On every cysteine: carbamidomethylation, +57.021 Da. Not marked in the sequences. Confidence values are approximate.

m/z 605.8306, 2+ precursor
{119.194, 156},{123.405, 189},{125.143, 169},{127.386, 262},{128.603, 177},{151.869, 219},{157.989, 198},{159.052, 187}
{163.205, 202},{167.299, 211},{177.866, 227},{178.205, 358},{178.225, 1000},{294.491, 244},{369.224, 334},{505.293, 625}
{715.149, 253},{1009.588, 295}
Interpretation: NSPVTK(+114.04)TPPR
ID confidence: weak
Precursor neutral mass: 1209.647 Da
Peak identities:
505.293: y(8)²⁺
369.224: y(3)
1009.588: y(8)

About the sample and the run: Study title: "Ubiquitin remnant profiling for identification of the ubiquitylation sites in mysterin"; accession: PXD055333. The sample is from Homo sapiens. Experimental condition: strain: HEK293T; material: cells; genotype: mysterin RZ finger mutant (H4509A) overexpression; extract: K-ε-GG ubiquitin remnant peptide enrichment. The protein sample was treated with trypsin for digestion. Setup: Orbitrap Fusion Lumos, HCD.